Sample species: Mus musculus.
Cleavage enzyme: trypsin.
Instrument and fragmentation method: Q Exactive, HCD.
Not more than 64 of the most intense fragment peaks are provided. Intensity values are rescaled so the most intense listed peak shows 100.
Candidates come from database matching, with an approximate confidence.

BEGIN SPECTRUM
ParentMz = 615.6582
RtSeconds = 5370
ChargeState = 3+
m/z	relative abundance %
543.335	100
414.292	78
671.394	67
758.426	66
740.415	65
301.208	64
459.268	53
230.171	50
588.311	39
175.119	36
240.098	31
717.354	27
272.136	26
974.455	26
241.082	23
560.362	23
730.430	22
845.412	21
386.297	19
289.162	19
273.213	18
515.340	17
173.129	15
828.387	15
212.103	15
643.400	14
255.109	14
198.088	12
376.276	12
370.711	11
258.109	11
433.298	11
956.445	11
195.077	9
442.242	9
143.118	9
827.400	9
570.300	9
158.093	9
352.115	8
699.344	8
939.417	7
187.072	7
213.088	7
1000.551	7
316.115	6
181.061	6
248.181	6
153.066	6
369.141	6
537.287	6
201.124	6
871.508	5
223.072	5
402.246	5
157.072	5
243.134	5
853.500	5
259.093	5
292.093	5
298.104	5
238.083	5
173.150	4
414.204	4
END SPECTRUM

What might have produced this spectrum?
[+229.1629]-AIEQSIEQEEGLNR (99%)

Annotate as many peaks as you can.
158.09 y1-NH3, 173.13 internal-SI-CO, 175.12 y1, 187.07 internal-EG, 201.12 internal-SI, 230.17 whole tag, 240.10 internal-EQ-H2O, 241.08 internal-EE-H2O, 243.13 internal-IE, 258.11 internal-EQ, 259.09 internal-EE, 272.14 y2-NH3, 273.21 a1, 289.16 y2, 298.10 internal-EEG-H2O, 301.21 b1, 316.12 internal-EEG, 386.30 a2, 402.25 y3, 414.20 y7-H2O++, 414.29 b2, 442.24 y4-NH3, 459.27 y4, 515.34 a3, 543.34 b3, 570.30 y5-H2O, 588.31 y5, 643.40 a4, 671.39 b4, 699.34 y6-H2O, 717.35 y6, 730.43 a5, 740.42 b5-H2O, 758.43 b5, 827.40 y7-H2O, 828.39 y7-NH3, 845.41 y7, 853.50 b6-H2O, 871.51 b6, 956.45 y8-H2O, 974.46 y8, 1000.55 b7

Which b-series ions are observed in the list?
b1, b2, b3, b4, b5, b6 and b7.

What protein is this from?
Syntaxin-1B (Stx1b, P61264), residues 94 to 107.

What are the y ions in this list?
y1, y2, y3, y4, y5, y6, y7 and y8.